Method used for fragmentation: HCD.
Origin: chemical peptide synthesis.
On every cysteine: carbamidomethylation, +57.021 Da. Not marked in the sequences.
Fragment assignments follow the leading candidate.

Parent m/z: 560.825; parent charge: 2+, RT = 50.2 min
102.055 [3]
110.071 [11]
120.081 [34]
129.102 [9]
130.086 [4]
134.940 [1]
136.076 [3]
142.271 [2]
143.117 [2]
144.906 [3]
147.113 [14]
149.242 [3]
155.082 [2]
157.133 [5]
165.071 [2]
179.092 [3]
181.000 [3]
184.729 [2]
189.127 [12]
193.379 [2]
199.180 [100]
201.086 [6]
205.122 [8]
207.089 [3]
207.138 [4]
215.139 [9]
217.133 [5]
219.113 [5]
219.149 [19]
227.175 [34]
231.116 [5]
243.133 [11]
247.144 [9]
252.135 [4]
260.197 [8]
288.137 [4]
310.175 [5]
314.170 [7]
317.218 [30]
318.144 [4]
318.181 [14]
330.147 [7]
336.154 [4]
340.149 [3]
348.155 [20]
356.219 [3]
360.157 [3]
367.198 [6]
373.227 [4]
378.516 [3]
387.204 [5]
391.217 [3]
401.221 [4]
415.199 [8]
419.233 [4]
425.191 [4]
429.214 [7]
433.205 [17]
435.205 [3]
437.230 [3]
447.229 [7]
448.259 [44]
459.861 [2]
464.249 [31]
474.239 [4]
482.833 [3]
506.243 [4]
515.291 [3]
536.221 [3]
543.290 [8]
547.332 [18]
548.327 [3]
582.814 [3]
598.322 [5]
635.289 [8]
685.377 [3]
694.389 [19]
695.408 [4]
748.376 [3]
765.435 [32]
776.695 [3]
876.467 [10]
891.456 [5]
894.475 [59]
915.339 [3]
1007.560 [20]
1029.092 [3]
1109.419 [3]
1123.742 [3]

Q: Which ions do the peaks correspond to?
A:
ion	m/z
y1	147.113
y2	260.197
y3	317.218
y4	448.259
y5	547.332
y6	694.389
y7	765.435
y8	894.475
y9	1007.560
b2	227.175
b3	356.219
y1-H2O	129.102
y1-NH3	130.086
y8-H2O	876.467
a2	199.180
internal-EA	201.086
internal-LE-CO	215.139
internal-AF	219.113
internal-FV-CO	219.149
internal-VM	231.116
internal-LE	243.133
internal-FV	247.144
internal-VMG	288.137
internal-LEA	314.170
internal-AFV	318.181
internal-EAF-H2O	330.147
internal-EAF	348.155
internal-VMGL	401.221
internal-FVMG	435.205
imm(E)	102.055
imm(F)	120.081

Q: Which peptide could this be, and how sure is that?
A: ILEAFVMGLK
Assignment confidence: 0.99

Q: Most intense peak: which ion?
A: Ion a2 is the peak at m/z 199.180: the first 2 residues (IL), charge 1+, minus CO.